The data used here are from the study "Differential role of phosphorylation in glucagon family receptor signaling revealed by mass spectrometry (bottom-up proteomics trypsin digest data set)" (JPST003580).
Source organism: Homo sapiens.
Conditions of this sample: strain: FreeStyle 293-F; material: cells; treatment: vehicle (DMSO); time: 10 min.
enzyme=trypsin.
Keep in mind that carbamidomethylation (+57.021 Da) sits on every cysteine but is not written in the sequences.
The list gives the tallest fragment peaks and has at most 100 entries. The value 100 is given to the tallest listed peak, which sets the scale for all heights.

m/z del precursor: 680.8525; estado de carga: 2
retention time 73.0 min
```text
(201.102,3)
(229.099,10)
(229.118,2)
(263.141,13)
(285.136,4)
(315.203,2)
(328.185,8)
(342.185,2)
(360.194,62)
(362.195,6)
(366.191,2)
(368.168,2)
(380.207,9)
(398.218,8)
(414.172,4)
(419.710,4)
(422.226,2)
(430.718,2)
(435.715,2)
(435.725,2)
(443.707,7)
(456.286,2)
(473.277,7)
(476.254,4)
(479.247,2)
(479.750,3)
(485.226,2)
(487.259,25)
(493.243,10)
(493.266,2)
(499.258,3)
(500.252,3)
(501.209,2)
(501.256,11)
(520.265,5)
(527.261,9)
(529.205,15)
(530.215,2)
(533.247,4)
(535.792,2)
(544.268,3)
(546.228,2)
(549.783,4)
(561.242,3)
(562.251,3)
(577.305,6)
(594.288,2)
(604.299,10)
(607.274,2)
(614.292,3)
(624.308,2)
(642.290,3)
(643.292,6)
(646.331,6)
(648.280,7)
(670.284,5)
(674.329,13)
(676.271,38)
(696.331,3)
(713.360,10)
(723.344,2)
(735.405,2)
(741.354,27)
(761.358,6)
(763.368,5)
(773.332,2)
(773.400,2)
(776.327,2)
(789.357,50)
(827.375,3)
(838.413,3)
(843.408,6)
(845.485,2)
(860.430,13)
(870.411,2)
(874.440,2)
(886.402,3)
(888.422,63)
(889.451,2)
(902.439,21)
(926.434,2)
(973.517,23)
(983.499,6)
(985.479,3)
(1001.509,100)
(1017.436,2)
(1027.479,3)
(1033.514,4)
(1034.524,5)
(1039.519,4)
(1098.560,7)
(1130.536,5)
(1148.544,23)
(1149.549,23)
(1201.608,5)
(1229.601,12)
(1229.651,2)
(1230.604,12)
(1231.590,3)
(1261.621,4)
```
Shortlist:
- VLDFEHFLPML, very strong, 99%
Modifications: none
Molecular formula: C66H97N13O16S
Mass error: +0.6 ppm
Explained intensity: 59%
Backbone bonds with an ion: 9 of 10
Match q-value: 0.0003
Species: Homo sapiens
Specificity: one end was not made by the enzyme
Fragment ions: PM internal at 229.10 | LD internal at 229.12 | y2 at 263.14 | HF internal at 285.14 | b3 at 328.19 | y3-18 at 342.19 | y3 at 360.19 | HFL internal at 398.22 | y4 at 473.28 | b8^2 at 501.26 | EHFL internal at 527.26 | DFEH internal at 529.21 | b9^2 at 549.78 | FEHF internal at 561.24 | b5 at 604.30 | a6 at 713.36 | b6-18 at 723.34 | b6 at 741.35 | a7 at 860.43 | b7-18 at 870.41 | b7 at 888.42 | a8 at 973.52 | b8-18 at 983.50 | b8 at 1001.51 | y8 at 1033.51 | y8 13C at 1034.52 | b9 at 1098.56 | y9-18 at 1130.54 | y9 at 1148.54 | y9 13C at 1149.55 | a10 at 1201.61 | b10 at 1229.60 | b10 13C at 1230.60 | y10 at 1261.62